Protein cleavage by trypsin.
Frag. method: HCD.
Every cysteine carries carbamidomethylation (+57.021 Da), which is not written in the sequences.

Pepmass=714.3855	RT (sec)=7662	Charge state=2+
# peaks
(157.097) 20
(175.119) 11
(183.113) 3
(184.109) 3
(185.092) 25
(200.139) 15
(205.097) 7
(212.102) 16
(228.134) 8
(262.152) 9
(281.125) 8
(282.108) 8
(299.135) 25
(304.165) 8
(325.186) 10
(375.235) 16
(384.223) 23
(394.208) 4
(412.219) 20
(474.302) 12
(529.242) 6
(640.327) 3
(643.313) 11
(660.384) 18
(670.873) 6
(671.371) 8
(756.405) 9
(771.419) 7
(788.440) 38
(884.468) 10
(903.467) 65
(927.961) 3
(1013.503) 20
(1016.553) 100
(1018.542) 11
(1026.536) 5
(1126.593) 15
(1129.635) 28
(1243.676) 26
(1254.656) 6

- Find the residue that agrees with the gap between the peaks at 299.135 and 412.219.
  gap=113.084; residue=leucine or isoleucine (L/I); residue mass=113.084

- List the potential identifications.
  {"SPNILDQWVLSR": "99%"}

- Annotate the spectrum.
  - 175.119: y1
- 262.152: y2
- 375.235: y3
- 474.302: y4
- 660.384: y5
- 788.440: y6
- 903.467: y7
- 1016.553: y8
- 1129.635: y9
- 1243.676: y10
- 670.873: y11++
- 185.092: b2
- 299.135: b3
- 412.219: b4
- 640.327: b6
- 771.419: y6-NH3
- 281.125: b3-H2O
- 282.108: b3-NH3
- 394.208: b4-H2O
- 157.097: a2
- 384.223: a4
- 184.109: int PN-CO
- 200.139: int NI-CO
- 212.102: int PN
- 228.134: int NI
- 325.186: int PNI
- 529.242: int DQWV
- 671.371: y11++ 13C
Probably mixed in: FGVLEQISFAYR, charge 2, m/z 715.38; its peaks: b2 205.097, b3 304.165, y6 756.405, y7 884.468, y8 1013.503, y9 1126.593